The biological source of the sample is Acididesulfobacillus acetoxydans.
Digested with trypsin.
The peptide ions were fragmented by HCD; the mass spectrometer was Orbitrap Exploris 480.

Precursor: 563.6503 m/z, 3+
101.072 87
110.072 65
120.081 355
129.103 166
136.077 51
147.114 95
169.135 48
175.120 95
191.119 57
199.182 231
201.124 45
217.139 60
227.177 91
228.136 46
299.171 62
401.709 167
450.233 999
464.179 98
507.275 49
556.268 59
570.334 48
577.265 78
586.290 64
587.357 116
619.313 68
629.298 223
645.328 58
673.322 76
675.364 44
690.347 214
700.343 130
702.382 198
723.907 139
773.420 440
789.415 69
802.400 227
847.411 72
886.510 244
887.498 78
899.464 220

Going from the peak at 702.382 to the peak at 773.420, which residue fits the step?
The gap amounts to 71.038; the matching residue is alanine (A) at residue mass 71.037.

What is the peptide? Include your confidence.
LLDYNALLADQQLAK (0.99)

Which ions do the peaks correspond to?
* 147.114 = y1
* 587.357 = y5
* 702.382 = y6
* 773.420 = y7
* 886.510 = y8
* 227.177 = b2
* 619.313 = b5
* 690.347 = b6
* 129.103 = y1-H2O
* 201.124 = y2-NH3
* 570.334 = y5-NH3
* 673.322 = b6-NH3
* 199.182 = a2
* 299.171 = NAL internal
* 464.179 = DYNA internal
* 101.072 = imm. Q
* 136.077 = imm. Y

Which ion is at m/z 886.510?
The peak at m/z 886.510 is the ion y8, which here means the last 8 residues (LADQQLAK), charge 1+.

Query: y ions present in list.
y1, y5, y6, y7 and y8.